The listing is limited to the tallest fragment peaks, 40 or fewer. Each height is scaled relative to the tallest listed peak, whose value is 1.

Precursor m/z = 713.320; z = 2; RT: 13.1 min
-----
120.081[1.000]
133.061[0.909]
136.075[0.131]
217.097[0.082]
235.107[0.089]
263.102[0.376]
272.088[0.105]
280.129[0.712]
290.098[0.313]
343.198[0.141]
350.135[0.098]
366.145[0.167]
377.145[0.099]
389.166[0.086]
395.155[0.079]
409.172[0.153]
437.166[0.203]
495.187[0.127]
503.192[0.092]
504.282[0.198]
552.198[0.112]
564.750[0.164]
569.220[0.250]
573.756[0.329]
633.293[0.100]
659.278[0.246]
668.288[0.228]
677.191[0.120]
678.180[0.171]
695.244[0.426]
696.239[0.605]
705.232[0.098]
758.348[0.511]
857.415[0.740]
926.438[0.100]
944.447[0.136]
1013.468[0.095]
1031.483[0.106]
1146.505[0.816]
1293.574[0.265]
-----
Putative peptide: YTEHQVVSSDFN (99%)
Molecular formula: C62H88N16O23
Calculated mass: 1424.6208 Da
Backbone bonds with an ion: 7 of 11
From protein: Glyceraldehyde-3-phosphate dehydrogenase (GAPDH, P04406)
Measured neutral mass: 1424.625 Da
Residues the ladder does not order: Y1-Q5
Matched peaks: 133.061 [y1] | 280.129 [y2] | 395.155 [y3] | 569.220 [y5] | 668.288 [y6] | 659.278 [b5] | 758.348 [b6] | 857.415 [b7] | 944.447 [b8] | 1031.483 [b9] | 1146.505 [b10] | 573.756 [b10²⁺] | 1293.574 [b11] | 263.102 [y2-NH3] | 377.145 [y3-H2O] | 552.198 [y5-NH3] | 926.438 [b8-H2O] | 1013.468 [b9-H2O] | 564.750 [b10-H2O²⁺] | 272.088 [internal SSD-H2O] | 290.098 [internal SSD] | 350.135 [internal SDF] | 389.166 [internal VSSD] | 437.166 [internal SSDF] | 120.081 [immonium F] | 136.075 [immonium Y]

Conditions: Organism of origin: Homo sapiens. No digest: the peptides were measured without adding a protease. The spectra were recorded with HCD fragmentation.